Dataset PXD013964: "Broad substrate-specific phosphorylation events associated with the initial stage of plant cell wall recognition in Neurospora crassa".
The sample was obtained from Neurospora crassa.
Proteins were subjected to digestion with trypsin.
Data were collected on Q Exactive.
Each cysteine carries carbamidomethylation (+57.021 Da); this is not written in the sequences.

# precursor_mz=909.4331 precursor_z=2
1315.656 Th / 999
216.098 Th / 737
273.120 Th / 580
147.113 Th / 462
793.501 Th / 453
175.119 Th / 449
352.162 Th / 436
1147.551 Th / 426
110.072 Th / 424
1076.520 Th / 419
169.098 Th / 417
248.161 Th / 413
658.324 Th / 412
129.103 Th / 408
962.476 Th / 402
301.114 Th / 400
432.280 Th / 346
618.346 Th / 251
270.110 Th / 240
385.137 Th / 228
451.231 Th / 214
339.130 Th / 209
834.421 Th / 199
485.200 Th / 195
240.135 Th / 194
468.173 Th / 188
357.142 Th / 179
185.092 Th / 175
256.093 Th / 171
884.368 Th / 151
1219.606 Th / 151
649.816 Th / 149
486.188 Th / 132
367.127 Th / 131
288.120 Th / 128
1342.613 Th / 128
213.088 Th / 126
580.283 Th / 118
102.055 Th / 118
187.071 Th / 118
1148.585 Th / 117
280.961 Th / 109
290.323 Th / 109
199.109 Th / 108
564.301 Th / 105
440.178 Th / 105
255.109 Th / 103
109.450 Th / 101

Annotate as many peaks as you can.
102.055 -> Imm-E, 129.103 -> y1-H2O, 147.113 -> y1, 169.098 -> int PA, 187.071 -> int GE, 199.109 -> int TP, 216.098 -> b2, 240.135 -> int PAA, 248.161 -> y2, 255.109 -> b3-H2O, 256.093 -> b3-NH3, 270.110 -> int GET-H2O, 273.120 -> b3, 288.120 -> int GET, 301.114 -> int NGE, 385.137 -> b4-NH3, 432.280 -> y4, 485.200 -> b5-H2O, 486.188 -> b5-NH3, 618.346 -> y6, 649.816 -> y14-NH3^2, 658.324 -> y14^2, 834.421 -> y8, 962.476 -> y10, 1076.520 -> y11, 1147.551 -> y12, 1315.656 -> y14

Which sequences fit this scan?
1. TNGETPAANGASEADALTK (near certain)

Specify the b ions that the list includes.
b2 and b3.

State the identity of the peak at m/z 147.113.
The peak at m/z 147.113 belongs to y1, i.e. the last residue (K), charge 1+.

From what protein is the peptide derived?
RSC complex subunit (NCU08003, Q7SAN7), residues 303 to 321.